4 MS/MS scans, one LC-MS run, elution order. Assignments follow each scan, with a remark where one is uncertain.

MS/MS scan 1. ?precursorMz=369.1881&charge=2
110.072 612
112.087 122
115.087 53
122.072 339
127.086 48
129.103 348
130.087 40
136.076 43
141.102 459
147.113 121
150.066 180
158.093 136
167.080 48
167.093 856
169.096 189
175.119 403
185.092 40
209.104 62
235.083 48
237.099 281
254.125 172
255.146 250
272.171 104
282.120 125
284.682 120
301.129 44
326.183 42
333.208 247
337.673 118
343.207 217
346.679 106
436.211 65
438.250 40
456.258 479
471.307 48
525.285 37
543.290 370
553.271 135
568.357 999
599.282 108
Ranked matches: unidentified

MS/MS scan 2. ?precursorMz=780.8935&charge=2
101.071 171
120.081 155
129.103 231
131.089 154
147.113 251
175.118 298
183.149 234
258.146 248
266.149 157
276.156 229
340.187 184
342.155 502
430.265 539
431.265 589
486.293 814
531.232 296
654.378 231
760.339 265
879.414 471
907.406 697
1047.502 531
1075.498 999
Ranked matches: unassigned

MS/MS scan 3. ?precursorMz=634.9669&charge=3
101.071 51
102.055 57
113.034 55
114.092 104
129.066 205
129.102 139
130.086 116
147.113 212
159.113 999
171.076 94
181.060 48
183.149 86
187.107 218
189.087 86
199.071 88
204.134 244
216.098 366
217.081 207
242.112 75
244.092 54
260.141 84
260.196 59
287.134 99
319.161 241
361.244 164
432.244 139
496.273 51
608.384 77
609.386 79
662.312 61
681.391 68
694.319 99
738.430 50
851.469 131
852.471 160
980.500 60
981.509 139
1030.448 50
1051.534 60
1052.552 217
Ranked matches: unidentified

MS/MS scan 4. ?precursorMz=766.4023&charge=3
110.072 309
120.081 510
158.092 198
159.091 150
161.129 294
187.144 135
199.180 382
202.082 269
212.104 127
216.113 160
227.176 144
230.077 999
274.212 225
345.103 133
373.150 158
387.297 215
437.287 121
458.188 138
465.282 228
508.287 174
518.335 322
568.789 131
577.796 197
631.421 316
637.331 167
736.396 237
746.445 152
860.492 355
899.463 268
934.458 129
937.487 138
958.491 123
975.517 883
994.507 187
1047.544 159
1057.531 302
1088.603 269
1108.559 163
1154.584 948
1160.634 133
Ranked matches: no reliable match

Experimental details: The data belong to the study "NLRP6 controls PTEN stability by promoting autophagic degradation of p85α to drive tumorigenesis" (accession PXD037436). This one is from Homo sapiens. Experimental condition: treatment: Flag-p85α plasmid transfection; extract: anti-Flag immunoprecipitation, SDS-PAGE in-gel digest. The peptides result from digestion with trypsin. Tandem mass spectra were obtained on Q Exactive by means of HCD fragmentation.